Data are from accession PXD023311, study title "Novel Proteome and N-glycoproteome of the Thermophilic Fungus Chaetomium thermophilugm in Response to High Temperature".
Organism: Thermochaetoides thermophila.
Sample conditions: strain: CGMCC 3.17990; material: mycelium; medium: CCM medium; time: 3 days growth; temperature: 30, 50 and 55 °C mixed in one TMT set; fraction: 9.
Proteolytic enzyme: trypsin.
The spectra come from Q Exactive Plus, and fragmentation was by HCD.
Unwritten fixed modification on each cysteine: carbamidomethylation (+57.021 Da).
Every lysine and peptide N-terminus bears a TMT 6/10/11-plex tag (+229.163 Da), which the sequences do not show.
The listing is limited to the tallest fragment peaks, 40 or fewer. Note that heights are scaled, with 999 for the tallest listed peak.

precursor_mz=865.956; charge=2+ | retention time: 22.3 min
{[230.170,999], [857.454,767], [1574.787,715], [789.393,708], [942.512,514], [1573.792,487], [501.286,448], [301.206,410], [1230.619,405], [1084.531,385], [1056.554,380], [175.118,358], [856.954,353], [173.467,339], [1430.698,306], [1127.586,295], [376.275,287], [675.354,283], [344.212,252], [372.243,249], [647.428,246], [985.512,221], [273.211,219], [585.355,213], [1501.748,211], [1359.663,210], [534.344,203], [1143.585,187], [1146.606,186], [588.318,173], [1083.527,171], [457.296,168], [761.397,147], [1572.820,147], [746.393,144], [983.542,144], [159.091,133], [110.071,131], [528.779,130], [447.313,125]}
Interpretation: AAESSNPVAAWSGVR
Estimated confidence: very high, 99%
Other contenders: none close
PTMs: only the fixed ones; Molecular formula: C72[13C]4H120N21[15N]O24; Monoisotopic mass: 1729.8950 Da; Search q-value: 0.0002; From protein: Acetyl-CoA carboxylase-like protein (CTHT_0021690, G0S3L5); Position in protein: 2262-2276; Taxon: Chaetomium thermophilum; Residues whose order the peaks leave open: P7-V8, W11-V14
Explained peaks: W immonium 159.091, y1 175.118, tag ion 230.170, a1 273.211, b1 301.206, b2 372.243, b3 501.286, y10++ 528.779, b4 588.318, b5 675.354, y7 746.393, a6 761.397, b6 789.393, precursor-H2O++ 856.954, y9 942.512, b8 985.512, b9 1056.554, b10 1127.586, y11 1143.585, y12 1230.619, y13 1359.663, y14 1430.698